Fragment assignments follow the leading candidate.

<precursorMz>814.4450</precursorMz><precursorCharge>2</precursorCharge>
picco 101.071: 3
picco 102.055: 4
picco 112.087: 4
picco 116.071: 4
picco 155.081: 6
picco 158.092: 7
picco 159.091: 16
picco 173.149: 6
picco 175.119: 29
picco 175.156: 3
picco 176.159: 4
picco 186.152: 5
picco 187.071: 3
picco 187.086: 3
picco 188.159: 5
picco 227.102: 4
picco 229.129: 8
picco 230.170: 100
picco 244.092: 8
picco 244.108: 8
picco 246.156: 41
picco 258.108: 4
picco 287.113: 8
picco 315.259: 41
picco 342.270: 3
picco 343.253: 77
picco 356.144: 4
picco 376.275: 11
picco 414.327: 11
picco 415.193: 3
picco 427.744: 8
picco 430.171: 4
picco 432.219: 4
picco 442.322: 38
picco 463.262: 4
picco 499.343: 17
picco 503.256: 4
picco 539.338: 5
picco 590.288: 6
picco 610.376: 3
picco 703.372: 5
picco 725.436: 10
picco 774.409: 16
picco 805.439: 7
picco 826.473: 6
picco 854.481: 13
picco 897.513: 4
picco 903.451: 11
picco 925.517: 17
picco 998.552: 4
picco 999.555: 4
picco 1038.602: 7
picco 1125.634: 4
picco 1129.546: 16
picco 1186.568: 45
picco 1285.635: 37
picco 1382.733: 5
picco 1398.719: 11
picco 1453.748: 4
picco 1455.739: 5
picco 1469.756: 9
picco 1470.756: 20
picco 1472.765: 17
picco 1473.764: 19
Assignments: 230.170 is cleaved tag, 343.253 is b1, 1186.568 is y12, 315.259 is a1, 246.156 is y2, 442.322 is b2, 1285.635 is y13, 175.119 is y1, 499.343 is b3, 925.517 is b7, 1129.546 is y11, 774.409 is y8, 854.481 is b6, 414.327 is a2, 903.451 is y9, 725.436 is b5, 229.129 is y2-17, 158.092 is y1-17, 1038.602 is b8, 805.439 is prec-18^2, 590.288 is y6, 155.081 is GP internal, 703.372 is y7, 1382.733 is b12, 1125.634 is b9, 258.108 is AGE internal, 356.144 is PEE internal, 503.256 is y5, 102.055 is E immonium, 112.087 is R-17 immonium, 432.219 is y4, 227.102 is PE internal, 187.071 is GE internal, 415.193 is y4-17
Candidates:
1. (tmt)-LVGPEEALSAGEAR: 0.99
Chemical formula: C67[13C]4H119N18[15N]O24
Bond coverage: 11 of 13
Protein match: Multifunctional procollagen lysine hydroxylase and glycosyltransferase LH3 (Plod3, Q9R0E1)
Residues: 362-375
Protein's organism: Mus musculus
Residues the ladder does not order: P4-E5, G11-E12

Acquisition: Origin (species): Mus musculus. Sample details: material: primary lung fibroblasts; tmt channels: control, hypoosmotic, hyperosmotic, low temperature, high temperature (duplicates) mixed in one run. The protein sample was treated with trypsin for digestion. The measurements used Q Exactive as the mass spectrometer and HCD for fragmentation.